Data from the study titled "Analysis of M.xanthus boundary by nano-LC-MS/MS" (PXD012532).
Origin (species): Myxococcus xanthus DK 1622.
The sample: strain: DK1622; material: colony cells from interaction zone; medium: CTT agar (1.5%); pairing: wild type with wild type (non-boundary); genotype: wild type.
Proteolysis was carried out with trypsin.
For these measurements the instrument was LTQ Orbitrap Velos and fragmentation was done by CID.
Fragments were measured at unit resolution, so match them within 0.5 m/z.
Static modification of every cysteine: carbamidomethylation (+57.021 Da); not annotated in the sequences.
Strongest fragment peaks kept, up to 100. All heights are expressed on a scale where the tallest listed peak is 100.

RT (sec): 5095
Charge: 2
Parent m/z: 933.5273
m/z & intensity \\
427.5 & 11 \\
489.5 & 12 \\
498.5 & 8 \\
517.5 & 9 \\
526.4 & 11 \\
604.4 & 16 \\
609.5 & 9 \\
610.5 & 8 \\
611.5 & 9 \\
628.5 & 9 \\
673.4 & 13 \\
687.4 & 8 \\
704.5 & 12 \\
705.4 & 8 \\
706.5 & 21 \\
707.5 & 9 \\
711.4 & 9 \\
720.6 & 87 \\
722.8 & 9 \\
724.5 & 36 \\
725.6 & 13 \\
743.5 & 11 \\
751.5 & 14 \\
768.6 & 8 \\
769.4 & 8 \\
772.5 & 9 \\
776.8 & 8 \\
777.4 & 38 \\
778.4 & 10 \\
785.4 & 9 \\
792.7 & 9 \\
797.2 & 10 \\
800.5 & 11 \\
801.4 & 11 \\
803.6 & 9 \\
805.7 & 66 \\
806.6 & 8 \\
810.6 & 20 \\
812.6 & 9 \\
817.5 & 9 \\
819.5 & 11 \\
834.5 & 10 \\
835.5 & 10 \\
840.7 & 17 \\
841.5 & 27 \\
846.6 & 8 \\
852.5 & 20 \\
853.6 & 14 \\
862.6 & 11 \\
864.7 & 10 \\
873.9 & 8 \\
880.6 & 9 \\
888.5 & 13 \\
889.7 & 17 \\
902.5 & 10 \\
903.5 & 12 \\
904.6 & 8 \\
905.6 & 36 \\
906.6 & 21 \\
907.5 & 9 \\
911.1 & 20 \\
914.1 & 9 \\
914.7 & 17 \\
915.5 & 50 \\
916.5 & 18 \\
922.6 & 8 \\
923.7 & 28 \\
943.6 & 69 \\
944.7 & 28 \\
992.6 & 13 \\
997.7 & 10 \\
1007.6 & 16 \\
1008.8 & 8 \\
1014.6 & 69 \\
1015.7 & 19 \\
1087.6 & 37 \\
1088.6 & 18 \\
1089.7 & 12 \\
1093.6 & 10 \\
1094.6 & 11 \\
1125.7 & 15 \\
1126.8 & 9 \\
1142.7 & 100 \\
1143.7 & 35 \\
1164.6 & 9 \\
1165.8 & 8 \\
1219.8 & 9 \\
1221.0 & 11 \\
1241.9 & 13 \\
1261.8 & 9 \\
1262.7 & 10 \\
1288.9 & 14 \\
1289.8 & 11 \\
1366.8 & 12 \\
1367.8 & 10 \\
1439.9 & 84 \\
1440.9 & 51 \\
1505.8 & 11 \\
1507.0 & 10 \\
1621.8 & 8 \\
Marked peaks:
517.5	y_5
846.6	y_8
943.6	y_9
1014.6	y_10
1142.7	y_11
1439.9	y_14
720.6	y_14++
777.4	y_15++
427.5	b_4
724.5	b_7
852.5	b_8
923.7	b_9
1505.8	b_15
997.7	y_10-NH3
1125.7	y_11-NH3
706.5	b_7-H2O
834.5	b_8-H2O
905.6	b_9-H2O
707.5	b_7-H2O M+1
725.6	b_7 M+1
944.7	y_9 M+1
1015.7	y_10 M+1
1126.8	y_11-NH3 M+1
1143.7	y_11 M+1
1440.9	y_14 M+1
1507.0	b_15 M+1
Proposed sequence: ALELPTVQAPSLEGVSVR [confident]
Mods: none | Elemental formula: C82H140N22O27 | Mass error: +7.6 ppm | Intensity explained: 47% | Cleavages seen: 8 of 17 | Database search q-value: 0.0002 | Taxon: Myxococcus xanthus | Order taken from the database: A1-E3, P5-V7, S11-E13, G14-V15, S16-R18